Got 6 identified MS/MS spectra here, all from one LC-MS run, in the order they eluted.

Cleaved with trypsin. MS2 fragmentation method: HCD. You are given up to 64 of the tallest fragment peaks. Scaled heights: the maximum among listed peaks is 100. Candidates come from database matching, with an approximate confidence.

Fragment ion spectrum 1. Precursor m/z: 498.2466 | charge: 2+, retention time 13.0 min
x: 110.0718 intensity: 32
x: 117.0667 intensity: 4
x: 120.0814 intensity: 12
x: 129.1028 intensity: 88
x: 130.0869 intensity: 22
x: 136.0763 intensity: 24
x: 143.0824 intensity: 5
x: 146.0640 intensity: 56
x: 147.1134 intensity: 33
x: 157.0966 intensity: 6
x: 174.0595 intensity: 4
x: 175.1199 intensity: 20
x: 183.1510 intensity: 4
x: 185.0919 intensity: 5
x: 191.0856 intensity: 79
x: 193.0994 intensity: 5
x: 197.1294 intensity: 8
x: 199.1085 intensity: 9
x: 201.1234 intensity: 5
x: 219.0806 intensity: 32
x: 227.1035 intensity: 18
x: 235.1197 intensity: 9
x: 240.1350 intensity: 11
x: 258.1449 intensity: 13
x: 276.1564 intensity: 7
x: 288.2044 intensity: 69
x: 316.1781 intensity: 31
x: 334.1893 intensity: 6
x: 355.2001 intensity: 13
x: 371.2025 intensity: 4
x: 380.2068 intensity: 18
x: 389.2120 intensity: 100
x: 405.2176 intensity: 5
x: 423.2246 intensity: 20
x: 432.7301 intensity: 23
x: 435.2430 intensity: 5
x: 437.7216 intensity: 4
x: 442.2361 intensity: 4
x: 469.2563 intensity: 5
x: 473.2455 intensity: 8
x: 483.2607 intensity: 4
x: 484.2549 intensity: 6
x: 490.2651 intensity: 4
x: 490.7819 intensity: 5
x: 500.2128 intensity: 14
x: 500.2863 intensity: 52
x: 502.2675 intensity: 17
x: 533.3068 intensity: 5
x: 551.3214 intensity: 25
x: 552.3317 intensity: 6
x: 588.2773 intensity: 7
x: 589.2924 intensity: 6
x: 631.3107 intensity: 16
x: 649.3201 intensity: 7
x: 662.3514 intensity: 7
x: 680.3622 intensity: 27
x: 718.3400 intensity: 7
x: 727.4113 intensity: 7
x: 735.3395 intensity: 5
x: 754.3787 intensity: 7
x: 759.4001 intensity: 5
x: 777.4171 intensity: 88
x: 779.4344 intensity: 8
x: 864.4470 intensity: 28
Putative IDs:
- MSPEKFEK [secure, 99%]
Theoretical neutral mass: 994.4794 Da
Measured neutral mass: 994.479 Da
What each peak is:
x: 110.0718 intensity: 32 ion: ?
x: 117.0667 intensity: 4 ion: ?
x: 120.0814 intensity: 12 ion: immonium F
x: 129.1028 intensity: 88 ion: y1-H2O
x: 130.0869 intensity: 22 ion: y1-NH3
x: 136.0763 intensity: 24 ion: ?
x: 143.0824 intensity: 5 ion: ?
x: 146.0640 intensity: 56 ion: ?
x: 147.1134 intensity: 33 ion: y1
x: 157.0966 intensity: 6 ion: SP-CO internal
x: 174.0595 intensity: 4 ion: ?
x: 175.1199 intensity: 20 ion: ?
x: 183.1510 intensity: 4 ion: ?
x: 185.0919 intensity: 5 ion: SP internal
x: 191.0856 intensity: 79 ion: a2
x: 193.0994 intensity: 5 ion: ?
x: 197.1294 intensity: 8 ion: ?
x: 199.1085 intensity: 9 ion: PE-CO internal
x: 201.1234 intensity: 5 ion: ?
x: 219.0806 intensity: 32 ion: b2
x: 227.1035 intensity: 18 ion: PE internal
x: 235.1197 intensity: 9 ion: ?
x: 240.1350 intensity: 11 ion: ?
x: 258.1449 intensity: 13 ion: y2-H2O
x: 276.1564 intensity: 7 ion: y2
x: 288.2044 intensity: 69 ion: ?
x: 316.1781 intensity: 31 ion: ?
x: 334.1893 intensity: 6 ion: ?
x: 355.2001 intensity: 13 ion: PEK internal
x: 371.2025 intensity: 4 ion: ?
x: 380.2068 intensity: 18 ion: y6-H2O++
x: 389.2120 intensity: 100 ion: y6++
x: 405.2176 intensity: 5 ion: y3-H2O
x: 423.2246 intensity: 20 ion: y3
x: 432.7301 intensity: 23 ion: y7++
x: 435.2430 intensity: 5 ion: ?
x: 437.7216 intensity: 4 ion: ?
x: 442.2361 intensity: 4 ion: ?
x: 469.2563 intensity: 5 ion: ?
x: 473.2455 intensity: 8 ion: ?
x: 483.2607 intensity: 4 ion: ?
x: 484.2549 intensity: 6 ion: ?
x: 490.2651 intensity: 4 ion: ?
x: 490.7819 intensity: 5 ion: ?
x: 500.2128 intensity: 14 ion: ?
x: 500.2863 intensity: 52 ion: ?
x: 502.2675 intensity: 17 ion: PEKF internal
x: 533.3068 intensity: 5 ion: y4-H2O
x: 551.3214 intensity: 25 ion: y4
x: 552.3317 intensity: 6 ion: ?
x: 588.2773 intensity: 7 ion: ?
x: 589.2924 intensity: 6 ion: ?
x: 631.3107 intensity: 16 ion: PEKFE internal
x: 649.3201 intensity: 7 ion: ?
x: 662.3514 intensity: 7 ion: y5-H2O
x: 680.3622 intensity: 27 ion: y5
x: 718.3400 intensity: 7 ion: ?
x: 727.4113 intensity: 7 ion: ?
x: 735.3395 intensity: 5 ion: ?
x: 754.3787 intensity: 7 ion: ?
x: 759.4001 intensity: 5 ion: y6-H2O
x: 777.4171 intensity: 88 ion: y6
x: 779.4344 intensity: 8 ion: ?
x: 864.4470 intensity: 28 ion: y7

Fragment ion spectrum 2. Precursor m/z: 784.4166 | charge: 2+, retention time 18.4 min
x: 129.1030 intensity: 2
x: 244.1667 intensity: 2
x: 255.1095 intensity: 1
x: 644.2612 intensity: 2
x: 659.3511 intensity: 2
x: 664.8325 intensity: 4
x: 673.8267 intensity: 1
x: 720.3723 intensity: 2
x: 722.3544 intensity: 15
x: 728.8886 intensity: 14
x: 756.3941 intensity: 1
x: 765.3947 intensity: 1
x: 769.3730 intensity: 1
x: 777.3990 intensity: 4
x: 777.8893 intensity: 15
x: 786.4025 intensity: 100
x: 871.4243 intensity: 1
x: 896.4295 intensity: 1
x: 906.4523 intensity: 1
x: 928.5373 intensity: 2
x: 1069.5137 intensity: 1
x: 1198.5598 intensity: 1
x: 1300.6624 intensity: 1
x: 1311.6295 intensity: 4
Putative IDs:
- KKIEYSMQLNASR [probable, 90%]
Theoretical neutral mass: 1566.8188 Da
Measured neutral mass: 1566.819 Da
What each peak is:
x: 129.1030 intensity: 2 ion: ?
x: 244.1667 intensity: 2 ion: ?
x: 255.1095 intensity: 1 ion: ?
x: 644.2612 intensity: 2 ion: ?
x: 659.3511 intensity: 2 ion: ?
x: 664.8325 intensity: 4 ion: ?
x: 673.8267 intensity: 1 ion: ?
x: 720.3723 intensity: 2 ion: y12++
x: 722.3544 intensity: 15 ion: ?
x: 728.8886 intensity: 14 ion: ?
x: 756.3941 intensity: 1 ion: ?
x: 765.3947 intensity: 1 ion: ?
x: 769.3730 intensity: 1 ion: ?
x: 777.3990 intensity: 4 ion: ?
x: 777.8893 intensity: 15 ion: ?
x: 786.4025 intensity: 100 ion: ?
x: 871.4243 intensity: 1 ion: ?
x: 896.4295 intensity: 1 ion: ?
x: 906.4523 intensity: 1 ion: y8
x: 928.5373 intensity: 2 ion: ?
x: 1069.5137 intensity: 1 ion: y9
x: 1198.5598 intensity: 1 ion: y10
x: 1300.6624 intensity: 1 ion: ?
x: 1311.6295 intensity: 4 ion: y11

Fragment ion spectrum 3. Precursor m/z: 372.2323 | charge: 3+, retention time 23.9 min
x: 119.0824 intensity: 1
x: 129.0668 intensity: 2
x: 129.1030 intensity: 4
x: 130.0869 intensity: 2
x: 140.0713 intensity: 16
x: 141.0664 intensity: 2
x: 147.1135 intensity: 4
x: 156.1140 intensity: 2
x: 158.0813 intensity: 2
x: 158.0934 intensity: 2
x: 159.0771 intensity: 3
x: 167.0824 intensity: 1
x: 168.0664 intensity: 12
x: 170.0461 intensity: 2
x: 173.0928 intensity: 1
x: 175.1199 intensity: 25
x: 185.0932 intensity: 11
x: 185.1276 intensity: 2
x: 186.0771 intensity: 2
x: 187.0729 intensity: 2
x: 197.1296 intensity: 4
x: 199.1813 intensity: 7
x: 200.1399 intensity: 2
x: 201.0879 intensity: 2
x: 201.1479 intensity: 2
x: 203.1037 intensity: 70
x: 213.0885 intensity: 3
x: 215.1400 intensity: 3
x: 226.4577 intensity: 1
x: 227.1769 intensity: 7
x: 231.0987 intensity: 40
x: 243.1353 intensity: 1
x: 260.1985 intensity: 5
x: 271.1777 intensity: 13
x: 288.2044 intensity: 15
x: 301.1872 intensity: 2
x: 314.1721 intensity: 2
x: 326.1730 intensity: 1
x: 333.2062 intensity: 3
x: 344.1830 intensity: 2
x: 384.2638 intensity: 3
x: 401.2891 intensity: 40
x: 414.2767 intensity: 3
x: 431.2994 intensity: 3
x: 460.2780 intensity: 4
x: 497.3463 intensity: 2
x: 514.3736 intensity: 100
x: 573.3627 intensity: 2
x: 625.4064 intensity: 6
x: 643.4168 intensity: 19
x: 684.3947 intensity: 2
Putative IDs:
- KATLQLAEIK [probable, 90%]
Theoretical neutral mass: 1113.6758 Da
Measured neutral mass: 1113.675 Da
What each peak is:
x: 119.0824 intensity: 1 ion: ?
x: 129.0668 intensity: 2 ion: ?
x: 129.1030 intensity: 4 ion: y1-H2O
x: 130.0869 intensity: 2 ion: y1-NH3
x: 140.0713 intensity: 16 ion: ?
x: 141.0664 intensity: 2 ion: ?
x: 147.1135 intensity: 4 ion: y1
x: 156.1140 intensity: 2 ion: ?
x: 158.0813 intensity: 2 ion: ?
x: 158.0934 intensity: 2 ion: ?
x: 159.0771 intensity: 3 ion: ?
x: 167.0824 intensity: 1 ion: ?
x: 168.0664 intensity: 12 ion: ?
x: 170.0461 intensity: 2 ion: ?
x: 173.0928 intensity: 1 ion: ?
x: 175.1199 intensity: 25 ion: ?
x: 185.0932 intensity: 11 ion: ?
x: 185.1276 intensity: 2 ion: ?
x: 186.0771 intensity: 2 ion: ?
x: 187.0729 intensity: 2 ion: ?
x: 197.1296 intensity: 4 ion: ?
x: 199.1813 intensity: 7 ion: ?
x: 200.1399 intensity: 2 ion: b2
x: 201.0879 intensity: 2 ion: ?
x: 201.1479 intensity: 2 ion: ?
x: 203.1037 intensity: 70 ion: ?
x: 213.0885 intensity: 3 ion: ?
x: 215.1400 intensity: 3 ion: ?
x: 226.4577 intensity: 1 ion: ?
x: 227.1769 intensity: 7 ion: ?
x: 231.0987 intensity: 40 ion: ?
x: 243.1353 intensity: 1 ion: ?
x: 260.1985 intensity: 5 ion: y2
x: 271.1777 intensity: 13 ion: ?
x: 288.2044 intensity: 15 ion: ?
x: 301.1872 intensity: 2 ion: b3
x: 314.1721 intensity: 2 ion: ?
x: 326.1730 intensity: 1 ion: ?
x: 333.2062 intensity: 3 ion: ?
x: 344.1830 intensity: 2 ion: ?
x: 384.2638 intensity: 3 ion: ?
x: 401.2891 intensity: 40 ion: ?
x: 414.2767 intensity: 3 ion: b4
x: 431.2994 intensity: 3 ion: ?
x: 460.2780 intensity: 4 ion: y4
x: 497.3463 intensity: 2 ion: ?
x: 514.3736 intensity: 100 ion: ?
x: 573.3627 intensity: 2 ion: y5
x: 625.4064 intensity: 6 ion: ?
x: 643.4168 intensity: 19 ion: ?
x: 684.3947 intensity: 2 ion: y6-NH3

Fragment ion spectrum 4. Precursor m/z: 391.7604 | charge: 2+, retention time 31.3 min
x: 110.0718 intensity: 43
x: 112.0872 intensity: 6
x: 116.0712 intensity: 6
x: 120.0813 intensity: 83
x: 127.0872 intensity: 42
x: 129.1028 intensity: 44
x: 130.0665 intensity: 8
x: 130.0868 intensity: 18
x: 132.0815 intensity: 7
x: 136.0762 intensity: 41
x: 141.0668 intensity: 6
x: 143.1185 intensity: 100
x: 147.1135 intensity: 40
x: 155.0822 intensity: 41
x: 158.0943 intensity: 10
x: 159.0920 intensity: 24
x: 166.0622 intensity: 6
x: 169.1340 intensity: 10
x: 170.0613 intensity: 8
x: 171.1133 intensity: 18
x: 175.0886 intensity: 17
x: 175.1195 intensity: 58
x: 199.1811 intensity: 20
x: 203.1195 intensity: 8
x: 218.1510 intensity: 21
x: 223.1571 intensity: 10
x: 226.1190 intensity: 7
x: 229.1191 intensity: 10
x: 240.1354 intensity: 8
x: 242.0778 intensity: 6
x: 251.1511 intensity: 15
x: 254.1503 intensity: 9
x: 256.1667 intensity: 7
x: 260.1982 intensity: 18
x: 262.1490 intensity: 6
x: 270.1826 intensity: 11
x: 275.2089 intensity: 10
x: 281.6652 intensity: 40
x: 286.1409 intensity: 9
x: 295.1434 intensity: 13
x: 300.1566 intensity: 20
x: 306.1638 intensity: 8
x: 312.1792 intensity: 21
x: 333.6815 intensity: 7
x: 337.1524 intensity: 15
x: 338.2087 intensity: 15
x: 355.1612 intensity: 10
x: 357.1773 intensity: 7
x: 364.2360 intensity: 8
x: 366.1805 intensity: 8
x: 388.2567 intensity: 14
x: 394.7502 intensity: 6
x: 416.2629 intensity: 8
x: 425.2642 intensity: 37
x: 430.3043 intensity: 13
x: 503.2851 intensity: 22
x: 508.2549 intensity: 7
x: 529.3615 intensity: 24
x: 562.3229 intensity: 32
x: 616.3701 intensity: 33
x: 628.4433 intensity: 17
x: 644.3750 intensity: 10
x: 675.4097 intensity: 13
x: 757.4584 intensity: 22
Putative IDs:
- GPVVGILK [secure, 98%]
Theoretical neutral mass: 781.5062 Da
Measured neutral mass: 781.506 Da
What each peak is:
x: 110.0718 intensity: 43 ion: ?
x: 112.0872 intensity: 6 ion: ?
x: 116.0712 intensity: 6 ion: ?
x: 120.0813 intensity: 83 ion: ?
x: 127.0872 intensity: 42 ion: a2
x: 129.1028 intensity: 44 ion: y1-H2O
x: 130.0665 intensity: 8 ion: ?
x: 130.0868 intensity: 18 ion: y1-NH3
x: 132.0815 intensity: 7 ion: ?
x: 136.0762 intensity: 41 ion: ?
x: 141.0668 intensity: 6 ion: ?
x: 143.1185 intensity: 100 ion: ?
x: 147.1135 intensity: 40 ion: y1
x: 155.0822 intensity: 41 ion: b2
x: 158.0943 intensity: 10 ion: ?
x: 159.0920 intensity: 24 ion: ?
x: 166.0622 intensity: 6 ion: ?
x: 169.1340 intensity: 10 ion: ?
x: 170.0613 intensity: 8 ion: ?
x: 171.1133 intensity: 18 ion: ?
x: 175.0886 intensity: 17 ion: ?
x: 175.1195 intensity: 58 ion: ?
x: 199.1811 intensity: 20 ion: ?
x: 203.1195 intensity: 8 ion: ?
x: 218.1510 intensity: 21 ion: ?
x: 223.1571 intensity: 10 ion: ?
x: 226.1190 intensity: 7 ion: ?
x: 229.1191 intensity: 10 ion: ?
x: 240.1354 intensity: 8 ion: ?
x: 242.0778 intensity: 6 ion: ?
x: 251.1511 intensity: 15 ion: ?
x: 254.1503 intensity: 9 ion: b3
x: 256.1667 intensity: 7 ion: ?
x: 260.1982 intensity: 18 ion: y2
x: 262.1490 intensity: 6 ion: ?
x: 270.1826 intensity: 11 ion: ?
x: 275.2089 intensity: 10 ion: ?
x: 281.6652 intensity: 40 ion: ?
x: 286.1409 intensity: 9 ion: ?
x: 295.1434 intensity: 13 ion: ?
x: 300.1566 intensity: 20 ion: ?
x: 306.1638 intensity: 8 ion: ?
x: 312.1792 intensity: 21 ion: ?
x: 333.6815 intensity: 7 ion: ?
x: 337.1524 intensity: 15 ion: ?
x: 338.2087 intensity: 15 ion: ?
x: 355.1612 intensity: 10 ion: ?
x: 357.1773 intensity: 7 ion: ?
x: 364.2360 intensity: 8 ion: ?
x: 366.1805 intensity: 8 ion: ?
x: 388.2567 intensity: 14 ion: ?
x: 394.7502 intensity: 6 ion: ?
x: 416.2629 intensity: 8 ion: ?
x: 425.2642 intensity: 37 ion: ?
x: 430.3043 intensity: 13 ion: y4
x: 503.2851 intensity: 22 ion: ?
x: 508.2549 intensity: 7 ion: ?
x: 529.3615 intensity: 24 ion: ?
x: 562.3229 intensity: 32 ion: ?
x: 616.3701 intensity: 33 ion: ?
x: 628.4433 intensity: 17 ion: y6
x: 644.3750 intensity: 10 ion: ?
x: 675.4097 intensity: 13 ion: ?
x: 757.4584 intensity: 22 ion: ?

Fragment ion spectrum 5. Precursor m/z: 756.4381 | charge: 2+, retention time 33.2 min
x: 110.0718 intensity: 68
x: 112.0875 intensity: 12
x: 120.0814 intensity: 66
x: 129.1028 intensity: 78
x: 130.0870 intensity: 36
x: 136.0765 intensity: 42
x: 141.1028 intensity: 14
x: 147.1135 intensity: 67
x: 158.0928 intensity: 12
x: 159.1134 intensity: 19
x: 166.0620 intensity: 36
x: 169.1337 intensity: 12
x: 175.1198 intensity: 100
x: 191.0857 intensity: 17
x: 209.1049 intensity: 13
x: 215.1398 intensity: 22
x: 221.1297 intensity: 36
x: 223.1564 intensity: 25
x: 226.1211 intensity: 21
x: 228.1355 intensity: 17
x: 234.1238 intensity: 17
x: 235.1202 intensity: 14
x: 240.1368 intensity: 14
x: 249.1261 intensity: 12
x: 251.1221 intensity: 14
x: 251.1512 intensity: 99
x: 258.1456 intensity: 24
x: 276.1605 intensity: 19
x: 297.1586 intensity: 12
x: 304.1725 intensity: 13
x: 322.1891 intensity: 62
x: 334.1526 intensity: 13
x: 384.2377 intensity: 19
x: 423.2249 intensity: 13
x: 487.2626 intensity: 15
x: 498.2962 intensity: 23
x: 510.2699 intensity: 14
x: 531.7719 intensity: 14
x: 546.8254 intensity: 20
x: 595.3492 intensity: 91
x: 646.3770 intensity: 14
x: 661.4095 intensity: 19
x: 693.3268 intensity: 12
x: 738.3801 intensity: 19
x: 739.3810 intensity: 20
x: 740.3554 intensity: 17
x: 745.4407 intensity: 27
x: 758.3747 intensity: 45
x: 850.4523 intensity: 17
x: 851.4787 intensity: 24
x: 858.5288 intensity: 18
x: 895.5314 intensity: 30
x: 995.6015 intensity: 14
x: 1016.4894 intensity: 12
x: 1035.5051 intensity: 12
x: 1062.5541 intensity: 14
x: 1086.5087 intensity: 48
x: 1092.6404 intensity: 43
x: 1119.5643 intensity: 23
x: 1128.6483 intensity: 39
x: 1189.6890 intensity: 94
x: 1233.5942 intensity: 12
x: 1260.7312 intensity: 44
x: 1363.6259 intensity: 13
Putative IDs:
- IHAPPHIVWSVVR at M+1 [probable, 90%]
Theoretical neutral mass: 1509.8569 Da
Measured neutral mass: 1510.862 Da (M+1 peak)
What each peak is:
x: 110.0718 intensity: 68 ion: immonium H
x: 112.0875 intensity: 12 ion: immonium R-NH3
x: 120.0814 intensity: 66 ion: ?
x: 129.1028 intensity: 78 ion: ?
x: 130.0870 intensity: 36 ion: ?
x: 136.0765 intensity: 42 ion: ?
x: 141.1028 intensity: 14 ion: ?
x: 147.1135 intensity: 67 ion: ?
x: 158.0928 intensity: 12 ion: y1-NH3
x: 159.1134 intensity: 19 ion: ?
x: 166.0620 intensity: 36 ion: ?
x: 169.1337 intensity: 12 ion: ?
x: 175.1198 intensity: 100 ion: y1
x: 191.0857 intensity: 17 ion: ?
x: 209.1049 intensity: 13 ion: HA internal
x: 215.1398 intensity: 22 ion: ?
x: 221.1297 intensity: 36 ion: ?
x: 223.1564 intensity: 25 ion: a2
x: 226.1211 intensity: 21 ion: ?
x: 228.1355 intensity: 17 ion: ?
x: 234.1238 intensity: 17 ion: ?
x: 235.1202 intensity: 14 ion: PH internal
x: 240.1368 intensity: 14 ion: ?
x: 249.1261 intensity: 12 ion: ?
x: 251.1221 intensity: 14 ion: ?
x: 251.1512 intensity: 99 ion: b2
x: 258.1456 intensity: 24 ion: ?
x: 276.1605 intensity: 19 ion: ?
x: 297.1586 intensity: 12 ion: ?
x: 304.1725 intensity: 13 ion: ?
x: 322.1891 intensity: 62 ion: b3
x: 334.1526 intensity: 13 ion: ?
x: 384.2377 intensity: 19 ion: ?
x: 423.2249 intensity: 13 ion: ?
x: 487.2626 intensity: 15 ion: ?
x: 498.2962 intensity: 23 ion: y8++
x: 510.2699 intensity: 14 ion: ?
x: 531.7719 intensity: 14 ion: ?
x: 546.8254 intensity: 20 ion: y9++
x: 595.3492 intensity: 91 ion: y10++
x: 646.3770 intensity: 14 ion: y5
x: 661.4095 intensity: 19 ion: ?
x: 693.3268 intensity: 12 ion: ?
x: 738.3801 intensity: 19 ion: ?
x: 739.3810 intensity: 20 ion: ?
x: 740.3554 intensity: 17 ion: ?
x: 745.4407 intensity: 27 ion: y6
x: 758.3747 intensity: 45 ion: ?
x: 850.4523 intensity: 17 ion: ?
x: 851.4787 intensity: 24 ion: ?
x: 858.5288 intensity: 18 ion: y7
x: 895.5314 intensity: 30 ion: ?
x: 995.6015 intensity: 14 ion: ?
x: 1016.4894 intensity: 12 ion: ?
x: 1035.5051 intensity: 12 ion: ?
x: 1062.5541 intensity: 14 ion: ?
x: 1086.5087 intensity: 48 ion: ?
x: 1092.6404 intensity: 43 ion: y9
x: 1119.5643 intensity: 23 ion: ?
x: 1128.6483 intensity: 39 ion: ?
x: 1189.6890 intensity: 94 ion: y10
x: 1233.5942 intensity: 12 ion: ?
x: 1260.7312 intensity: 44 ion: y11
x: 1363.6259 intensity: 13 ion: ?

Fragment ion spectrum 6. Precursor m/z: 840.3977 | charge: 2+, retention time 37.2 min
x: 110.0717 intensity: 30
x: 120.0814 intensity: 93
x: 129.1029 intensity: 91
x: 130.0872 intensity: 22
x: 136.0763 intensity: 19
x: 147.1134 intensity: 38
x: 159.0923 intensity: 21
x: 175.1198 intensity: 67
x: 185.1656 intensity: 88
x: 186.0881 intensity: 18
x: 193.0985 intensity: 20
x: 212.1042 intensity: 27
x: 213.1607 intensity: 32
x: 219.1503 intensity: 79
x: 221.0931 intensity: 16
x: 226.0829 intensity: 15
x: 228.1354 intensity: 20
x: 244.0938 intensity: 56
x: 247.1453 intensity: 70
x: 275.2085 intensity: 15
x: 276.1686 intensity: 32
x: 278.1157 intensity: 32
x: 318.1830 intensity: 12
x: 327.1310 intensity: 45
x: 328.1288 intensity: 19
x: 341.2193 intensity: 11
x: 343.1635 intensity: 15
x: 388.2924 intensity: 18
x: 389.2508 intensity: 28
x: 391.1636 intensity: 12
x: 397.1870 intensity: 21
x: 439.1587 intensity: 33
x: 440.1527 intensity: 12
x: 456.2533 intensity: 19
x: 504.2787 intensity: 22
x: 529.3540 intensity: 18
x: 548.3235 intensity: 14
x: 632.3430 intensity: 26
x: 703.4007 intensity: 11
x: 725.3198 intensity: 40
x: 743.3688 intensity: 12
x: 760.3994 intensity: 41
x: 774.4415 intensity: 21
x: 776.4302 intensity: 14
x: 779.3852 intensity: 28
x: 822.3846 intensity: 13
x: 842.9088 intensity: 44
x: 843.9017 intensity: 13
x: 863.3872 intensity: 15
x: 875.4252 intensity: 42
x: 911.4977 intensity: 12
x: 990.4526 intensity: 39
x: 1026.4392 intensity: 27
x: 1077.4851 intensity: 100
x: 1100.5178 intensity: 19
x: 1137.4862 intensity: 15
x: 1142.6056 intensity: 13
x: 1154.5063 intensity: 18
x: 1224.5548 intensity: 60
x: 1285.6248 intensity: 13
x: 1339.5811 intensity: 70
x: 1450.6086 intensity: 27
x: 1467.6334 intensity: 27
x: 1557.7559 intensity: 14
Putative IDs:
- GLVADFSDDQQDITR [secure, 99%]
Theoretical neutral mass: 1678.7798 Da
Measured neutral mass: 1678.781 Da
What each peak is:
x: 110.0717 intensity: 30 ion: ?
x: 120.0814 intensity: 93 ion: immonium F
x: 129.1029 intensity: 91 ion: ?
x: 130.0872 intensity: 22 ion: ?
x: 136.0763 intensity: 19 ion: ?
x: 147.1134 intensity: 38 ion: ?
x: 159.0923 intensity: 21 ion: ?
x: 175.1198 intensity: 67 ion: y1
x: 185.1656 intensity: 88 ion: ?
x: 186.0881 intensity: 18 ion: ?
x: 193.0985 intensity: 20 ion: ?
x: 212.1042 intensity: 27 ion: ?
x: 213.1607 intensity: 32 ion: ?
x: 219.1503 intensity: 79 ion: ?
x: 221.0931 intensity: 16 ion: ?
x: 226.0829 intensity: 15 ion: ?
x: 228.1354 intensity: 20 ion: ?
x: 244.0938 intensity: 56 ion: ?
x: 247.1453 intensity: 70 ion: ?
x: 275.2085 intensity: 15 ion: ?
x: 276.1686 intensity: 32 ion: y2
x: 278.1157 intensity: 32 ion: ?
x: 318.1830 intensity: 12 ion: ?
x: 327.1310 intensity: 45 ion: ?
x: 328.1288 intensity: 19 ion: ?
x: 341.2193 intensity: 11 ion: b4
x: 343.1635 intensity: 15 ion: ?
x: 388.2924 intensity: 18 ion: ?
x: 389.2508 intensity: 28 ion: y3
x: 391.1636 intensity: 12 ion: ?
x: 397.1870 intensity: 21 ion: ?
x: 439.1587 intensity: 33 ion: ?
x: 440.1527 intensity: 12 ion: ?
x: 456.2533 intensity: 19 ion: ?
x: 504.2787 intensity: 22 ion: y4
x: 529.3540 intensity: 18 ion: ?
x: 548.3235 intensity: 14 ion: ?
x: 632.3430 intensity: 26 ion: y5
x: 703.4007 intensity: 11 ion: ?
x: 725.3198 intensity: 40 ion: ?
x: 743.3688 intensity: 12 ion: y6-NH3
x: 760.3994 intensity: 41 ion: y6
x: 774.4415 intensity: 21 ion: ?
x: 776.4302 intensity: 14 ion: ?
x: 779.3852 intensity: 28 ion: ?
x: 822.3846 intensity: 13 ion: ?
x: 842.9088 intensity: 44 ion: ?
x: 843.9017 intensity: 13 ion: ?
x: 863.3872 intensity: 15 ion: ?
x: 875.4252 intensity: 42 ion: y7
x: 911.4977 intensity: 12 ion: ?
x: 990.4526 intensity: 39 ion: y8
x: 1026.4392 intensity: 27 ion: ?
x: 1077.4851 intensity: 100 ion: y9
x: 1100.5178 intensity: 19 ion: ?
x: 1137.4862 intensity: 15 ion: ?
x: 1142.6056 intensity: 13 ion: ?
x: 1154.5063 intensity: 18 ion: ?
x: 1224.5548 intensity: 60 ion: y10
x: 1285.6248 intensity: 13 ion: ?
x: 1339.5811 intensity: 70 ion: y11
x: 1450.6086 intensity: 27 ion: ?
x: 1467.6334 intensity: 27 ion: ?
x: 1557.7559 intensity: 14 ion: ?